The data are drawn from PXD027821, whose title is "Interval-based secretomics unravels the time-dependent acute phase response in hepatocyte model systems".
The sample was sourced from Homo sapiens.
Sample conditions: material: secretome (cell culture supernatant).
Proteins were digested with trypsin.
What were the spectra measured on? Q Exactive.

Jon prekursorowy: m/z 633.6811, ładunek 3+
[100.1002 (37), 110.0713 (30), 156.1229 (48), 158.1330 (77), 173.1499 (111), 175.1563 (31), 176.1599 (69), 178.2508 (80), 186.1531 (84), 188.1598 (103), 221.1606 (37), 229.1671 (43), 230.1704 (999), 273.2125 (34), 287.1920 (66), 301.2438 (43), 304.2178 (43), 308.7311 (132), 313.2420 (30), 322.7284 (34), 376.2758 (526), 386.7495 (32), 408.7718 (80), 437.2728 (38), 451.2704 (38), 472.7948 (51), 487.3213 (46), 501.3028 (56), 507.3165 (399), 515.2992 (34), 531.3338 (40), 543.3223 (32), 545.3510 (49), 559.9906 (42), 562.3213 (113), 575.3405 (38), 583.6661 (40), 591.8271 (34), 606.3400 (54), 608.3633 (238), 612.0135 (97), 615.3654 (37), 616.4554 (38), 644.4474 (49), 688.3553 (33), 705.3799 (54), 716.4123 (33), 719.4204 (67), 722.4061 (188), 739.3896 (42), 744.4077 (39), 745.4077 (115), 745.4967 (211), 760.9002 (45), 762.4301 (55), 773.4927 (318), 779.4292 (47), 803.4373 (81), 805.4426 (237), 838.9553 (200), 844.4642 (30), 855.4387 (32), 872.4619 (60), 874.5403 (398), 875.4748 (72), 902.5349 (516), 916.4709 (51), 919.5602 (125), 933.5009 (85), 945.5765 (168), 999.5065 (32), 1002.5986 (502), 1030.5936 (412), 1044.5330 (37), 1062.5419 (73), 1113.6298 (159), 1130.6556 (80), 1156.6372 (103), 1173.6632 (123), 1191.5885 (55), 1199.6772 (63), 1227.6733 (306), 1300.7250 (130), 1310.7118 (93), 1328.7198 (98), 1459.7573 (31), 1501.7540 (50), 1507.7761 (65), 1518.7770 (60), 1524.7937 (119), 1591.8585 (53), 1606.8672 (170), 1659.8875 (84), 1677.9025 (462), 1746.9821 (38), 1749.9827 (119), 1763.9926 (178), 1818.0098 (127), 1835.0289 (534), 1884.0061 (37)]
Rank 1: [+229.1629]-GK[+229.1629]EEQM[+15.9949]NTMK[+229.1629] - secure
Calculated monoisotopic mass: 1898.0210 Da | Error: +0.2 ppm | Cleavages seen: 9 of 9 | Source protein: Kinectin (KTN1, Q86UP2) | Protein positions: 871-880 | Species: Homo sapiens | Observed mass: 1898.021 Da | Order taken from the database: none
Peak labels: whole tag (230.1704), y1 (376.2758), b4 (902.5349), a5 (1002.5986), b5 (1030.5936), y2 (507.3165), a4 (874.5403), b3 (773.4927), b7-CH4SO (1227.6733), y3 (608.3633), y5-CH4SO (805.4426), a3 (745.4967), y4 (722.4061), b6-CH4SO (1113.6298), b8-CH4SO (1328.7198), y6-CH4SO (933.5009), y7-CH4SO (1062.5419), b1 (287.1920), y8-CH4SO (1191.5885), y4-NH3 (705.3799), b2 (644.4474), int(K[+229.1629]EEQ) (744.4077), a2 (616.4554), b2++ (322.7284), b8-NH3++ (688.3553), b9-CH4SO (1459.7573)